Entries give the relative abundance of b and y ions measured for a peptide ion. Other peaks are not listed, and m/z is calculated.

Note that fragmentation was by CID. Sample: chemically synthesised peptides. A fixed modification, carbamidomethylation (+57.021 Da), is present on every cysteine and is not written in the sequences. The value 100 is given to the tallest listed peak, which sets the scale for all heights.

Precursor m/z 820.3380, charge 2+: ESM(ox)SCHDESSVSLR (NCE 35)
288.203 / 5 = y2
364.117 / 2 = b3
375.235 / 55 = y3
389.209 / 1 = y7 2+
432.137 / 5 = b7 2+
446.722 / 1 = y8 2+
451.149 / 2 = b4
474.303 / 16 = y4
515.252 / 16 = y9 2+
540.174 / 2 = b9 2+
561.336 / 29 = y5
583.690 / 1 = b10 2+
595.267 / 16 = y10 2+
611.180 / 7 = b5
633.224 / 1 = b11 2+
638.783 / 35 = y11 2+
648.367 / 76 = y6
676.740 / 1 = b12 2+
712.301 / 48 = y12 2+
748.239 / 24 = b6
755.817 / 84 = y13 2+
777.410 / 75 = y7
863.266 / 26 = b7
892.437 / 99 = y8
992.308 / 21 = b8
1029.496 / 100 = y9
1079.340 / 12 = b9
1166.372 / 7 = b10
1189.527 / 27 = y10
1265.441 / 17 = b11
1276.559 / 39 = y11
1352.473 / 5 = b12
1423.594 / 1 = y12
1465.557 / 8 = b13

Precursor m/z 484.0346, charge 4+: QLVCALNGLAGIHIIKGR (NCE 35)
158.445 / 1 = y4 3+
175.119 / 1 = y1
196.139 / 1 = y5 3+
232.140 / 3 = y2
237.163 / 1 = y4 2+
241.826 / 3 = y6 3+
242.150 / 3 = b2
279.520 / 1 = y7 3+
293.705 / 2 = y5 2+
298.527 / 2 = y8 3+
322.207 / 8 = y9 3+
341.218 / 3 = b3
359.901 / 9 = y10 3+
360.235 / 9 = y3
362.235 / 21 = y6 2+
378.908 / 15 = y11 3+
416.923 / 36 = y12 3+
418.777 / 6 = y7 2+
447.288 / 61 = y8 2+
454.617 / 21 = y13 3+
473.319 / 12 = y4
478.296 / 3 = y14 3+
482.806 / 1 = y9 2+
501.249 / 2 = b4
539.348 / 15 = y10 2+
564.663 / 41 = y16 3+
567.859 / 32 = y11 2+
567.999 / 32 = b16 3+
572.286 / 20 = b5
586.404 / 11 = y5
602.357 / 3 = y17 3+
624.880 / 100 = y12 2+
674.364 / 1 = b13 2+
681.422 / 3 = y13 2+
685.370 / 8 = b6
716.941 / 2 = y14 2+
723.462 / 4 = y6
730.906 / 1 = b14 2+
787.448 / 1 = b15 2+
796.956 / 1 = y15 2+
799.413 / 1 = b7
836.547 / 1 = y7
846.491 / 1 = y16 2+
851.495 / 1 = b16 2+
856.435 / 7 = b8
893.568 / 1 = y8
964.605 / 1 = y9
969.519 / 1 = b9
1040.556 / 1 = b10
1077.689 / 1 = y10
1097.577 / 1 = b11

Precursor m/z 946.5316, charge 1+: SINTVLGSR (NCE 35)
315.166 / 44 = b3
319.172 / 21 = y3
416.214 / 74 = b4
432.257 / 69 = y4
515.282 / 52 = b5
531.325 / 75 = y5
628.366 / 30 = b6
632.373 / 100 = y6
685.388 / 20 = b7
746.416 / 54 = y7
772.420 / 26 = b8
859.500 / 15 = y8

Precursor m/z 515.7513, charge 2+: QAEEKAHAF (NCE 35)
166.086 / 12 = y1
200.103 / 15 = b2
223.113 / 1 = y4 2+
237.123 / 53 = y2
287.161 / 2 = y5 2+
329.146 / 15 = b3
329.164 / 15 = b6 2+
351.682 / 20 = y6 2+
374.182 / 9 = y3
397.693 / 20 = b7 2+
416.203 / 24 = y7 2+
433.212 / 100 = b8 2+
445.219 / 15 = y4
451.722 / 27 = y8 2+
458.188 / 26 = b4
573.314 / 49 = y5
657.320 / 4 = b6
702.357 / 33 = y6
794.379 / 30 = b7
831.400 / 48 = y7
865.416 / 10 = b8
902.437 / 8 = y8